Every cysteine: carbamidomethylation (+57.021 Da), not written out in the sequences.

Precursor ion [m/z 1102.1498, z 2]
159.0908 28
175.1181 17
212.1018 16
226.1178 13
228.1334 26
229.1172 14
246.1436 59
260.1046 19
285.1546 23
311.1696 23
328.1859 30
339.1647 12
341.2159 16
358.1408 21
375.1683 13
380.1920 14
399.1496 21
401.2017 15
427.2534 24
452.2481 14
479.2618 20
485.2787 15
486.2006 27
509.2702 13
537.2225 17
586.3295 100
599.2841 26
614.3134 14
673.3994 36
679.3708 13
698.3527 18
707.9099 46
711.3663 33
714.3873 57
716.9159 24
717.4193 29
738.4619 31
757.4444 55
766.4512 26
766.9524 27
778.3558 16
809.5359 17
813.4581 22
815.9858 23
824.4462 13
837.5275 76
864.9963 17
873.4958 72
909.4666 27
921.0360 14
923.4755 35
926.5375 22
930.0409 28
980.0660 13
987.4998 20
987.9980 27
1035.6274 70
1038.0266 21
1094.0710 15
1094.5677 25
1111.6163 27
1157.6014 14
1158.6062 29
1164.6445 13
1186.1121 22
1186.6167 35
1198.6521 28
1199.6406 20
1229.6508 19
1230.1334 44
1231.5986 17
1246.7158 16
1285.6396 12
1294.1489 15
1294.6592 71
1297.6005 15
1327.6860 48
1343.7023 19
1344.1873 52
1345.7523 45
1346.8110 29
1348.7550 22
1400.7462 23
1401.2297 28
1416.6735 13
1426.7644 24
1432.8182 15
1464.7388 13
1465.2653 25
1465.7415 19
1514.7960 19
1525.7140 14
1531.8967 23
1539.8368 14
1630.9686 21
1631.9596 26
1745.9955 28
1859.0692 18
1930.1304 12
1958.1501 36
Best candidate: LNGIALRVPTPNVSVVDLVVQ
Assignment confidence: 99%
Modified residues: none
Intensity explained: 40%
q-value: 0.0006
Neutral mass: 2202.285 Da
Order not fixed by the main ion series: L1-N2, I4-R7, P9-T10, P11-N12, V20-Q21
Assigned peaks: 228.1334 = b2+, 229.1172 = y2-NH3+, 246.1436 = y2+, 285.1546 = b3+, 311.1696 = int. PNV, 328.1859 = y3-NH3+, 401.2017 = int. SVVD, 427.2534 = int. VVDL, 452.2481 = b5-NH3+, 509.2702 = int. PTPNV, 673.3994 = b13++, 707.9099 = b14-H2O++, 716.9159 = b14++, 717.4193 = b14++ 13C, 738.4619 = b7+, 757.4444 = b15-H2O++, 766.4512 = b15++, 766.9524 = b15++ 13C, 809.5359 = a8+, 815.9858 = b16++, 837.5275 = b8+, 864.9963 = b17-NH3++, 873.4958 = b17++, 921.0360 = b18-H2O++, 930.0409 = b18++, 980.0660 = y19-NH3++, 1035.6274 = b10+, 1246.7158 = b12+, 1348.7550 = y13-H2O+, 1432.8182 = b14+, 1531.8967 = b15+, 1630.9686 = b16+, 1631.9596 = b16+ 13C, 1745.9955 = b17+, 1859.0692 = b18+, 1958.1501 = b19+

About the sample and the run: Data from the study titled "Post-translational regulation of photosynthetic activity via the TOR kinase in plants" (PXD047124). Species: Nicotiana benthamiana. Sample conditions: material: leaf; treatment: vehicle (DMSO). Digested with trypsin. Instrument used: Q Exactive. Fragmentation used: HCD.